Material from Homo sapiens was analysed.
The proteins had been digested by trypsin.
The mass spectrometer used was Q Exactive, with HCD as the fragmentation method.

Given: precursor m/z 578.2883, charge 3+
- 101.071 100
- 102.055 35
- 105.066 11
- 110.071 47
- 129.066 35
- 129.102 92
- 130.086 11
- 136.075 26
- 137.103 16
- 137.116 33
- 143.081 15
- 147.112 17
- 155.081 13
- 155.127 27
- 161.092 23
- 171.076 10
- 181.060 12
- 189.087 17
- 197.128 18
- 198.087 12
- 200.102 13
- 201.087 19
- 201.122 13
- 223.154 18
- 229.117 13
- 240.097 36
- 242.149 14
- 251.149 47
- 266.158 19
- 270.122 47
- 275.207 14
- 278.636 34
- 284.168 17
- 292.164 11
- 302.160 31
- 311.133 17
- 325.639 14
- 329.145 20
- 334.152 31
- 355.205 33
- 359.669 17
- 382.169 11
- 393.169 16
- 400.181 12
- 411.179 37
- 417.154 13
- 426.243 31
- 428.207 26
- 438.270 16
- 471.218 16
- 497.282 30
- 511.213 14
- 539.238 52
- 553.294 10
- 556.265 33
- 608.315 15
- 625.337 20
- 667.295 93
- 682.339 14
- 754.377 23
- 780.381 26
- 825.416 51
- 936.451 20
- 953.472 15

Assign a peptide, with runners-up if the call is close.
HLC[Carbamidomethyl]QQLQAEQAAAEK[Label:13C(6)15N(2)]
Confidence in the match: 99%

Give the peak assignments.
immonium Q (101.07) | b5 (667.30) | b4 (539.24) | y8 (825.42) | b2 (251.15) | b4^2+ (270.12) | immonium H (110.07) | b3 (411.18) | immonium E (102.06) | y3 (355.21) | y1-H2O (137.12) | b5^2+ (334.15) | y4 (426.24) | y5 (497.28) | y1 (155.13) | b6 (780.38) | y7 (754.38) | y6 (625.34) | QAE internal (329.15) | y9-NH3 (936.45) | AE internal (201.09) | y2-H2O (266.16) | a2 (223.15) | QAE-H2O internal (311.13) | y2 (284.17) | b3-H2O (393.17) | y6-NH3 (608.32) | AA internal (143.08) | y9 (953.47) | QL internal (242.15) | b5-NH3^2+ (325.64) | QA internal (200.10) | C[Carbamidomethyl]QQ internal (417.15) | AEQA internal (400.18)